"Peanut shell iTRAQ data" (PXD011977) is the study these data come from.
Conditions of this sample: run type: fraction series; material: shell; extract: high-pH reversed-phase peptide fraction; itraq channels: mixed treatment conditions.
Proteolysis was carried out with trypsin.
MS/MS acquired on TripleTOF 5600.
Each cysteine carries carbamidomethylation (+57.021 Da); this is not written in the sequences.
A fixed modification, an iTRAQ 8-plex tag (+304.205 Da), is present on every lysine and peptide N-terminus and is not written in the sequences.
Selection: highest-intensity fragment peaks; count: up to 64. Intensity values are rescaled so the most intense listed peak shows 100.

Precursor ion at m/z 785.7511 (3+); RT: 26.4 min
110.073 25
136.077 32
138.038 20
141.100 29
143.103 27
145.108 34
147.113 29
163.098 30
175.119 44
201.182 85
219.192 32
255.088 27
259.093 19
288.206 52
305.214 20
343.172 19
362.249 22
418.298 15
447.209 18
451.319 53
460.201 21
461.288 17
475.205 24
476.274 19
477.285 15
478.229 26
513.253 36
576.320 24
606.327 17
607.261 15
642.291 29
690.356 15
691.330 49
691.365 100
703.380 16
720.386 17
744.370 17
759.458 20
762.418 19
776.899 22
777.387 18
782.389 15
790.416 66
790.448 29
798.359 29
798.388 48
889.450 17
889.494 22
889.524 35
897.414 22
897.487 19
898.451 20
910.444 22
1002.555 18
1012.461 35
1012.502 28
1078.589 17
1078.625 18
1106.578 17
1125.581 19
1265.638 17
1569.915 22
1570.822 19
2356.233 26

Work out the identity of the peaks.
m/z 175.119: y1 +R
m/z 513.253: y4 +HSN
m/z 642.291: y5 +E
m/z 798.388: y7 +GV
m/z 1012.461: y9 +DV
m/z 1125.581: y10 +L
m/z 576.320: b3 +GVD
m/z 691.365: b4 +D
m/z 790.416: b5 +V
m/z 889.494: b6 +V
m/z 110.073: imm H
m/z 305.214: intact tag

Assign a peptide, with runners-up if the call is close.
GVDDVVINNLDVGVEHSNR
Match probability: 0.99

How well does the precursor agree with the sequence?
Expected m/z 785.7450; deviation +7.7 ppm.